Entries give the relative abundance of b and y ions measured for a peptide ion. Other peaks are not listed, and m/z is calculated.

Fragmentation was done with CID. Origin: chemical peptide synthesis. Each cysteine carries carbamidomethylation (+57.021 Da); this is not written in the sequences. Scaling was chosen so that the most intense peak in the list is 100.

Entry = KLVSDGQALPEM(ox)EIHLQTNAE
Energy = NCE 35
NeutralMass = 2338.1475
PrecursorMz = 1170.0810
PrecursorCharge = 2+
Peak m/z	Abund	annotation
543.3137	16	b5
562.2467	2	y5
600.3351	1	b6
665.8008	2	y11(2+)
675.3308	3	y6
728.3937	6	b7
764.3898	1	b14(2+)
799.4308	11	b8
812.3897	14	y7
832.9193	3	b15(2+)
870.4171	1	y15(2+)
889.4613	4	b16(2+)
912.5149	83	b9
925.4738	7	y8
953.4906	15	b17(2+)
999.9573	2	y18(2+)
1004.0144	5	b18(2+)
1009.5677	2	b10
1049.4915	3	y19(2+)
1054.5164	4	y9
1061.0359	11	b19(2+)
1096.5544	34	b20(2+)
1106.0336	8	y20(2+)
1138.6102	42	b11
1201.5518	5	y10
1285.6456	2	b12
1330.5944	2	y11
1414.6882	5	b13
1427.6471	100	y12
1527.7723	13	b14
1540.7312	14	y13
1611.7683	8	y14
1664.8312	7	b15
1777.9153	9	b16
1796.8484	22	y16
1911.8752	2	y17
1998.9073	4	y18

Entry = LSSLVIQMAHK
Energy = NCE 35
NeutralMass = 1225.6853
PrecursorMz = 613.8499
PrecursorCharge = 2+
Peak m/z	Abund	annotation
201.1234	9	b2
284.1717	10	y2
288.1554	9	b3
355.2088	17	y3
364.1996	2	y6(2+)
401.2395	10	b4
413.7338	18	y7(2+)
470.2758	12	y8(2+)
486.2493	33	y4
500.3079	38	b5
513.7919	67	y9(2+)
540.7972	6	b10(2+)
557.3079	38	y10(2+)
727.3920	100	y6
741.4505	11	b7
826.4604	63	y7
872.4910	6	b8
939.5444	10	y8
943.5281	11	b9
1026.5764	18	y9
1080.5870	21	b10
1113.6085	2	y10

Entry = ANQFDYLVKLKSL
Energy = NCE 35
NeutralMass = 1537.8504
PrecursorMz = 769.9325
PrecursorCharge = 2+
Peak m/z	Abund	annotation
314.1459	8	b3
347.2289	22	y3
400.7838	2	y7(2+)
460.3130	22	y4
461.2143	14	b4
482.3155	4	y8(2+)
539.8290	6	y9(2+)
540.2797	3	b9(2+)
576.2413	18	b5
588.4079	100	y5
596.8217	5	b10(2+)
613.3632	4	y10(2+)
660.8691	38	b11(2+)
677.3925	34	y11(2+)
687.4763	49	y6
704.3852	84	b12(2+)
734.4139	23	y12(2+)
739.3046	23	b6
800.5604	30	y7
852.3887	26	b7
951.4570	56	b8
963.6237	61	y8
1078.6506	40	y9
1079.5520	25	b9
1192.6361	95	b10
1225.7191	29	y10
1320.7311	12	b11
1353.7777	4	y11

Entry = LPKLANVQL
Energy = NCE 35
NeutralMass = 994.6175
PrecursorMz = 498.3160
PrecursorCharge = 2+
Peak m/z	Abund	annotation
211.1441	7	b2
260.1605	6	y2
262.1837	1	b5(2+)
319.2052	2	b6(2+)
339.2391	2	b3
368.7394	9	b7(2+)
393.2476	6	y7(2+)
432.7687	52	b8(2+)
441.7740	100	y8(2+)
637.4032	1	b6
657.3930	4	y6
736.4716	12	b7
785.4880	18	y7
864.5302	2	b8
882.5407	3	y8

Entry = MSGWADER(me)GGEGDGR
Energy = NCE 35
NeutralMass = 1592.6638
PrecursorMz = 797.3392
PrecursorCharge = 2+
Peak m/z	Abund	annotation
232.1404	20	y2
404.1888	9	y4
409.1992	5	y8(2+)
462.1806	1	b4
474.2056	57	b8(2+)
531.2339	4	y10(2+)
533.2314	2	y5
566.7525	2	y11(2+)
590.2529	3	y6
647.2744	20	y7
648.2446	10	b6
659.7922	1	y12(2+)
681.7726	1	b13(2+)
688.3029	13	y13(2+)
710.2833	1	b14(2+)
731.8189	4	y14(2+)
777.2872	3	b7
817.3911	3	y8
946.4337	12	y9
947.4040	7	b8
1004.4254	1	b9
1061.4607	2	y10
1190.4895	18	b11
1247.5110	2	b12
1362.5380	100	b13
1419.5593	3	b14

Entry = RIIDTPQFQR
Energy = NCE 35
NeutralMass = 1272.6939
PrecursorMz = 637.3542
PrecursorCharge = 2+
Peak m/z	Abund	annotation
383.2765	4	b3
498.3035	100	b4
599.3511	9	b5
675.3573	7	y5
776.4050	94	y6
824.4625	8	b7
891.4319	4	y7
971.5309	4	b8
1004.5160	4	y8
1099.5895	6	b9
1117.6000	6	y9

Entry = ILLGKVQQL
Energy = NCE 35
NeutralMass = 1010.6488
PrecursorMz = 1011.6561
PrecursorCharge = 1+
Peak m/z	Abund	annotation
340.2595	4	b3
388.2191	1	y3
397.2809	5	b4
487.2875	1	y4
525.3759	34	b5
615.3824	11	y5
624.4443	97	b6
672.4039	41	y6
752.5029	67	b7
785.4880	50	y7
880.5615	100	b8
898.5720	10	y8

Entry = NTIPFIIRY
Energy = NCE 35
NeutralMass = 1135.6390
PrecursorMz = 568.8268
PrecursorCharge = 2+
Peak m/z	Abund	annotation
216.0979	9	b2
282.6788	3	y4(2+)
329.1819	24	b3
338.1823	3	y2
404.7394	4	y6(2+)
451.2664	3	y3
461.2815	8	y7(2+)
478.2898	8	b8(2+)
686.3872	1	b6
799.4713	2	b7
808.4716	100	y6
921.5557	6	y7
955.5724	1	b8

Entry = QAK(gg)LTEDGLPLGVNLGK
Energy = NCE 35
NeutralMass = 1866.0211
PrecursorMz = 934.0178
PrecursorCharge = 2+
Peak m/z	Abund	annotation
317.2183	2	y3
431.2613	15	y4
442.2408	5	b3
455.7896	2	y9(2+)
479.2354	1	b8(2+)
484.3004	2	y10(2+)
530.3297	4	y5
541.8138	2	y11(2+)
555.3250	2	b4
584.3038	2	b10(2+)
587.3511	18	y6
606.3351	1	y12(2+)
656.3726	3	b5
656.8590	3	y13(2+)
669.3566	14	b12(2+)
700.4352	3	y7
713.4010	5	y14(2+)
775.9123	3	b14(2+)
785.4152	5	b6
797.4880	100	y8
832.4543	3	b15(2+)
834.4700	15	y15(2+)
860.9650	5	b16(2+)
869.9885	11	y16(2+)
900.4421	10	b7
910.5720	13	y9
957.4636	6	b8
967.5935	36	y10
1070.5476	16	b9
1082.6205	24	y11
1167.6005	2	b10
1211.6631	9	y12
1280.6844	5	b11
1312.7107	20	y13
1337.7059	2	b12
1425.7948	11	y14
1436.7744	4	b13
1550.8173	2	b14
1663.9014	1	b15

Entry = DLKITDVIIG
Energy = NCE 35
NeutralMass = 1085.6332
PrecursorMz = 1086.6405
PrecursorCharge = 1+
Peak m/z	Abund	annotation
357.2133	1	b3
470.2973	5	b4
571.3450	4	b5
686.3719	11	b6
785.4404	32	b7
858.5295	2	y8
898.5244	75	b8
971.6136	8	y9
1011.6085	100	b9